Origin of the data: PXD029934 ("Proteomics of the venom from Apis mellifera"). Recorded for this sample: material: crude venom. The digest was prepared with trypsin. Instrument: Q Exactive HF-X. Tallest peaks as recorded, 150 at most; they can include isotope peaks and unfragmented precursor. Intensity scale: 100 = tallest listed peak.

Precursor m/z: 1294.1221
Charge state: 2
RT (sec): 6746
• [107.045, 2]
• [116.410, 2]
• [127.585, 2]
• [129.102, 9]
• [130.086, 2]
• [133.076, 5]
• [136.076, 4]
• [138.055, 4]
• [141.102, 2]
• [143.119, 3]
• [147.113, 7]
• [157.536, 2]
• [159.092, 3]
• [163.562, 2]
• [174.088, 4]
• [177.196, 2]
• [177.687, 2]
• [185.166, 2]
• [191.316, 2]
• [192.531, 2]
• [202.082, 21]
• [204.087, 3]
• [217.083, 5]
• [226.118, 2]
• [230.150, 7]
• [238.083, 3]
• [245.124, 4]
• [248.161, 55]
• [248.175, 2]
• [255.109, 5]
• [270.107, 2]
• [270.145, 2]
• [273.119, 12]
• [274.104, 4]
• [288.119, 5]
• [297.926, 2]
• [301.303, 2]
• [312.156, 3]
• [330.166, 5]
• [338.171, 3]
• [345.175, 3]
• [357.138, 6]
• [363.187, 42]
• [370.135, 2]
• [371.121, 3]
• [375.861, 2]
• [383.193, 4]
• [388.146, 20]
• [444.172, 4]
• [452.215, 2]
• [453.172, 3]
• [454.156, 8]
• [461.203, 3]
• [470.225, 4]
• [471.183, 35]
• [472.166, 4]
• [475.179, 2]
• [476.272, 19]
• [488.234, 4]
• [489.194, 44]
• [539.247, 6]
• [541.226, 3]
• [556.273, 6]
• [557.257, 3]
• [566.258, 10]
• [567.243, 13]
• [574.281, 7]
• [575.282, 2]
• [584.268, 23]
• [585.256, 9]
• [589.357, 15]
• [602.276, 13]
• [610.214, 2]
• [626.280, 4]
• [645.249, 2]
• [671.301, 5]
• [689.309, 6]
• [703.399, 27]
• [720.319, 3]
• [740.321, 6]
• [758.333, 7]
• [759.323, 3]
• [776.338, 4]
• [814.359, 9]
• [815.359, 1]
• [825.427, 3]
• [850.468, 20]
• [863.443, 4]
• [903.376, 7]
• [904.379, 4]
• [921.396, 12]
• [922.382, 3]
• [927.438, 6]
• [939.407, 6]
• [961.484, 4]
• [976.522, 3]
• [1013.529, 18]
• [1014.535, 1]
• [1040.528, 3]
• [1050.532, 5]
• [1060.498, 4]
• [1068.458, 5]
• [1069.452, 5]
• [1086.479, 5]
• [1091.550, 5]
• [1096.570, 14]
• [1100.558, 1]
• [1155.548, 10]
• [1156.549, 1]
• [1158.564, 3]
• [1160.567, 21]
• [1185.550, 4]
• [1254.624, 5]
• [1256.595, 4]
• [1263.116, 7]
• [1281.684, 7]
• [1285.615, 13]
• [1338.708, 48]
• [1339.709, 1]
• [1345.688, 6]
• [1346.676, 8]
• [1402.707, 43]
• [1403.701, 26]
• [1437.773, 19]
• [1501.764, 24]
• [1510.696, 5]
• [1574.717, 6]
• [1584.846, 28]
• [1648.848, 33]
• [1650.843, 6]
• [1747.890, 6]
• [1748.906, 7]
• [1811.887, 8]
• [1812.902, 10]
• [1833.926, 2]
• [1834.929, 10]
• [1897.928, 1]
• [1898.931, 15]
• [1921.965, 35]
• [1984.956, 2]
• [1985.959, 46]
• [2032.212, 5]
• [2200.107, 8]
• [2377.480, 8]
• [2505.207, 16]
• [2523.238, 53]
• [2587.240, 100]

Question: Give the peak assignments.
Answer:
m/z 147.113: y1
m/z 248.161: y2
m/z 363.187: y3
m/z 476.272: y4
m/z 589.357: y5
m/z 703.399: y6
m/z 850.468: y7
m/z 1013.529: y8
m/z 1160.567: y9
m/z 1345.688: y10
m/z 1402.707: y11
m/z 1501.764: y12
m/z 1648.848: y13
m/z 1811.887: y14
m/z 1898.931: y15
m/z 1985.959: y16
m/z 2200.107: y18
m/z 1100.558: y18++
m/z 202.082: b2
m/z 273.119: b3
m/z 388.146: b4
m/z 489.194: b5
m/z 602.276: b6
m/z 689.309: b7
m/z 776.338: b8
m/z 939.407: b9
m/z 1086.479: b10
m/z 1185.550: b11
m/z 1574.717: b14
m/z 129.102: y1-H2O
m/z 130.086: y1-NH3
m/z 230.150: y2-H2O
m/z 345.175: y3-H2O
m/z 1096.570: y9-CH4SO
m/z 1281.684: y10-CH4SO
m/z 1338.708: y11-CH4SO
m/z 1437.773: y12-CH4SO
m/z 1584.846: y13-CH4SO
m/z 1834.929: y15-CH4SO
m/z 1921.965: y16-CH4SO
m/z 1091.550: y18-H2O++
m/z 255.109: b3-H2O
m/z 370.135: b4-H2O
m/z 371.121: b4-NH3
m/z 471.183: b5-H2O
m/z 472.166: b5-NH3
m/z 584.268: b6-H2O
m/z 585.256: b6-NH3
m/z 671.301: b7-H2O
m/z 758.333: b8-H2O
m/z 759.323: b8-NH3
m/z 921.396: b9-H2O
m/z 922.382: b9-NH3
m/z 1068.458: b10-H2O
m/z 1069.452: b10-NH3
m/z 174.088: a2
m/z 245.124: a3
m/z 574.281: a6
m/z 1285.615: prec-NH3++
m/z 2587.240: prec
m/z 217.083: internal DT
m/z 270.107: internal ADT-H2O
m/z 274.104: internal SAD
m/z 288.119: internal ADT
m/z 312.156: internal DTI-H2O
m/z 330.166: internal DTI
m/z 136.076: immonium Y
m/z 575.282: a6 13C
m/z 1014.535: y8 13C
m/z 1339.709: y11-CH4SO 13C
m/z 1403.701: y11 13C
m/z 1812.902: y14 13C

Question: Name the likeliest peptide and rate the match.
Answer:
1) NSADTISSYFVGK(+57.02)M(+15.99)YFNLIDTK: 90%